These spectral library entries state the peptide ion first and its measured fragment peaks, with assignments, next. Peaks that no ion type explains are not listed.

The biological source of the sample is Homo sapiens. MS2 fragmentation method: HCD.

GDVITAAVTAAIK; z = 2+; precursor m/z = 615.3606
129.103 4 y1-H2O
130.087 5 y1-NH3
145.098 4 internal-TA-CO
147.113 5 y1
173.056 6 b2
173.092 5 internal-TA
185.165 9 internal-VI-CO
187.145 4 internal-IT-CO
197.128 4 internal-IT-H2O
201.124 4 internal-VT
213.160 5 internal-VI
215.139 9 internal-IT
244.129 30 a3
245.130 4 a3 13C
260.198 7 y2
272.125 100 b3
331.235 9 y3
343.198 8 internal-TAAV
357.213 8 internal-ITAA
402.273 16 y4
503.322 18 y5
602.389 24 y6
673.428 45 y7
744.463 48 y8
845.510 75 y9
958.592 16 y10
ID confidence: very strong